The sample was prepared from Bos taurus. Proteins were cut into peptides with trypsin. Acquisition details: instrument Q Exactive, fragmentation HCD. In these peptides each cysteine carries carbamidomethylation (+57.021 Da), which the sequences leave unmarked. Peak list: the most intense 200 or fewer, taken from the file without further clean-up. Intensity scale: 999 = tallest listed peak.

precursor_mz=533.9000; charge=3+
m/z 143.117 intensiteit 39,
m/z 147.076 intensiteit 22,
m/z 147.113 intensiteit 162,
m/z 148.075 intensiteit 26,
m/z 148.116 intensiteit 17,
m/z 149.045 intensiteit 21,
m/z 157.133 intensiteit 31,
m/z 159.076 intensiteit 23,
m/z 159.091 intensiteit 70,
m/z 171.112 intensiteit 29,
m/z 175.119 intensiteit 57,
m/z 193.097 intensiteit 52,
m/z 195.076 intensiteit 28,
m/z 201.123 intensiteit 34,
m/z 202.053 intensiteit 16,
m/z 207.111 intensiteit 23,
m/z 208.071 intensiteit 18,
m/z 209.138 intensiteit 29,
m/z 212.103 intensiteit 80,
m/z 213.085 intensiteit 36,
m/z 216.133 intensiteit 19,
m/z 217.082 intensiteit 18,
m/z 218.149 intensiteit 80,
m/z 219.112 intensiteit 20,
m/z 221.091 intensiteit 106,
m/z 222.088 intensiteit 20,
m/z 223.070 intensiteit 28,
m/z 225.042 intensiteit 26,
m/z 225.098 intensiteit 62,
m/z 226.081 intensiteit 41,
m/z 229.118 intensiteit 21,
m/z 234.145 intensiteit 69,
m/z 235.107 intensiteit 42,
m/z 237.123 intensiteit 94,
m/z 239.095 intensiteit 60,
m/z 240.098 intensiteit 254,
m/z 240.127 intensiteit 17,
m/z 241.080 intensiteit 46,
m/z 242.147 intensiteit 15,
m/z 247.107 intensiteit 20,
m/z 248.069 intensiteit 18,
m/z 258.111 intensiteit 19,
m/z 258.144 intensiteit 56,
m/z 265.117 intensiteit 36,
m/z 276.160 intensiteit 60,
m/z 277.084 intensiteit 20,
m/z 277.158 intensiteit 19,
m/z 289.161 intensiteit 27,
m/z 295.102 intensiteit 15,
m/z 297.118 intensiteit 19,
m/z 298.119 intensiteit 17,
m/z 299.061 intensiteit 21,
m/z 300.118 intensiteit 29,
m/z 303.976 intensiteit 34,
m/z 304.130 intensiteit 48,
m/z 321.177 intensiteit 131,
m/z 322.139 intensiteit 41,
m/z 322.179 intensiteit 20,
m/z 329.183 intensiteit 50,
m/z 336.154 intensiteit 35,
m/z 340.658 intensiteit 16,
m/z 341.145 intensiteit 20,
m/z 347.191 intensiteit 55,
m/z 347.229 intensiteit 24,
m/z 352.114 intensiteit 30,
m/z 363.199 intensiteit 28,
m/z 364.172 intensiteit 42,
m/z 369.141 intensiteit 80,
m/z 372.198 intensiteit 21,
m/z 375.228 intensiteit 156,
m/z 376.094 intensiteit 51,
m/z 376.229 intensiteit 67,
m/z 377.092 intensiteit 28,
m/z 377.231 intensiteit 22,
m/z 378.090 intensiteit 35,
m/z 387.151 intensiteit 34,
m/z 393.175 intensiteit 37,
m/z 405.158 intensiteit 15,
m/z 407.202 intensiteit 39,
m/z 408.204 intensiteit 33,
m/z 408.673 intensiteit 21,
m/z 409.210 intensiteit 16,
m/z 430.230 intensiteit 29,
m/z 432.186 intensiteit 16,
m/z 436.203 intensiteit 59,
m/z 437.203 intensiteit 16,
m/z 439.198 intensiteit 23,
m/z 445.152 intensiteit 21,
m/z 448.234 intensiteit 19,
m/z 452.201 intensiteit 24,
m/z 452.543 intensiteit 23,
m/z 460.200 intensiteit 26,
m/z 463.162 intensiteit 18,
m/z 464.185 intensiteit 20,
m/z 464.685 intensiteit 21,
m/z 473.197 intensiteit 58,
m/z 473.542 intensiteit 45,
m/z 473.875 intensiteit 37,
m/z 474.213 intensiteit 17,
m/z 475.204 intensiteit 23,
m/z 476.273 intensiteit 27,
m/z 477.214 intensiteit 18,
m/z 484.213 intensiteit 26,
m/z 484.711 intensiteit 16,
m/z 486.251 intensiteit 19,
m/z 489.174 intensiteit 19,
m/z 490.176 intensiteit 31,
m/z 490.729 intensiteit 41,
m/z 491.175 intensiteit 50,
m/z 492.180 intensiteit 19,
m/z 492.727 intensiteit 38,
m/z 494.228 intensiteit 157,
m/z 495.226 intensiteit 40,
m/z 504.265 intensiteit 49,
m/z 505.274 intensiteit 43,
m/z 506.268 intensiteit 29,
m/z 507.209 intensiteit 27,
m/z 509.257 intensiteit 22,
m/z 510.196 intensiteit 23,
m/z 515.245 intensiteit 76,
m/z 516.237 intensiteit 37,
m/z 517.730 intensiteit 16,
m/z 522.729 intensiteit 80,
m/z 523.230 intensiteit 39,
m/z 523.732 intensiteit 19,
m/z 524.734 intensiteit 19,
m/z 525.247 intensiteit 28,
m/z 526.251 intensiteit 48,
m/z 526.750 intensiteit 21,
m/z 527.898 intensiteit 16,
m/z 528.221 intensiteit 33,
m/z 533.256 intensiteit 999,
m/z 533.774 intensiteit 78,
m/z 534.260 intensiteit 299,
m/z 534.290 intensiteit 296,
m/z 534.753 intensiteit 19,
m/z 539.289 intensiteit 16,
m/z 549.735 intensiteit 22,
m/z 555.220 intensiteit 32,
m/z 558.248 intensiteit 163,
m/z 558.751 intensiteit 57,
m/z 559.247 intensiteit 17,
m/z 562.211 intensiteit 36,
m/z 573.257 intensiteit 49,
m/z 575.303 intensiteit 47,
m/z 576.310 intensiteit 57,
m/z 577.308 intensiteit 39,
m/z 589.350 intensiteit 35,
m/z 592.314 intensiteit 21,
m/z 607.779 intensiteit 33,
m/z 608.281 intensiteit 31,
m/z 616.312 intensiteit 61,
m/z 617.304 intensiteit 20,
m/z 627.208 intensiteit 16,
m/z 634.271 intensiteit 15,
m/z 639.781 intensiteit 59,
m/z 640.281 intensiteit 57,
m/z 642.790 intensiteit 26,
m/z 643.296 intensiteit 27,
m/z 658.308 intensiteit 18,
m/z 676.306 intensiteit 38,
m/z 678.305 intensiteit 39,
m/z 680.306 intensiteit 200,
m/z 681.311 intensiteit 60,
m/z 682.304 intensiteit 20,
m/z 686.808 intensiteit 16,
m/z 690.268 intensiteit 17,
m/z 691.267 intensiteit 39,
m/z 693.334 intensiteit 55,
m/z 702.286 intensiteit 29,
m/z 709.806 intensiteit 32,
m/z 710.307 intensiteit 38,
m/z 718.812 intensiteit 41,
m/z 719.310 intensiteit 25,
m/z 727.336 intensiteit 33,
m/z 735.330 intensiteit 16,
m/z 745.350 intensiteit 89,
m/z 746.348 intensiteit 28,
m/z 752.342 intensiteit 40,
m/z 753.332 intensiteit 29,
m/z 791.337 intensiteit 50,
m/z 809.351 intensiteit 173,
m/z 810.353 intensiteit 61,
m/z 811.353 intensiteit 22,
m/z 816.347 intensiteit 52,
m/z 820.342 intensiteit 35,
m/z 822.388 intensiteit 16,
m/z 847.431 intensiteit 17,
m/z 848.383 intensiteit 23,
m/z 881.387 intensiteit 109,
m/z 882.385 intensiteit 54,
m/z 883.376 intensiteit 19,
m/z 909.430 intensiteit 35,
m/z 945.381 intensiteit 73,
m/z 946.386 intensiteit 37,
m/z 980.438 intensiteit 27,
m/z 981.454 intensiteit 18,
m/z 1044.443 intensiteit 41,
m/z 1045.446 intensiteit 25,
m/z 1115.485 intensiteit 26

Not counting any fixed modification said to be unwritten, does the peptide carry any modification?
Yes; oxidation on M11.

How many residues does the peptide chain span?
13 residues in total.

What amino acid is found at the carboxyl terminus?
R = arginine.

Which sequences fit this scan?
#1 YGTYAVENEHM(ox)NR | 0.99

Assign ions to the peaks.
175.12 = y1+; 289.16 = y2+; 436.20 = y3+; 573.26 = y4+; 702.29 = y5+; 816.35 = y6+; 408.67 = y6++; 945.38 = y7+; 473.20 = y7++; 1044.44 = y8+; 522.73 = y8++; 1115.49 = y9+; 558.25 = y9++; 639.78 = y10++; 718.81 = y12++; 221.09 = b2+; 322.14 = b3+; 372.20 = y3-CH4SO+; 509.26 = y4-CH4SO+; 752.34 = y6-CH4SO+; 881.39 = y7-CH4SO+; 464.19 = y7-H2O++; 464.69 = y7-NH3++; 490.73 = y8-CH4SO++; 526.25 = y9-CH4SO++; 549.74 = y9-NH3++; 607.78 = y10-CH4SO++; 709.81 = y12-H2O++; 710.31 = y12-NH3++; 304.13 = b3-H2O+; 193.10 = a2+; 527.90 = precursor-H2O+++; 528.22 = precursor-NH3+++; 336.15 = internal TYA; 393.18 = internal GTYA; 510.20 = internal ENEH; 437.20 = y3+ isotope; 523.23 = y8++ isotope; 523.73 = y8++ 2nd isotope; 526.75 = y9-CH4SO++ isotope; 558.75 = y9++ isotope; 559.25 = y9++ 2nd isotope; 608.28 = y10-CH4SO++ isotope; 640.28 = y10++ isotope; 719.31 = y12++ isotope; 882.39 = y7-CH4SO+ isotope; 946.39 = y7+ isotope; 1045.45 = y8+ isotope
Likely also present: EQEWM(ox)EAK (2+), giving 147.11 = y1+; 218.15 = y2+; 347.19 = y3+; 387.15 = b3+; 494.23 = y4+; 680.31 = y5+; 809.35 = y6+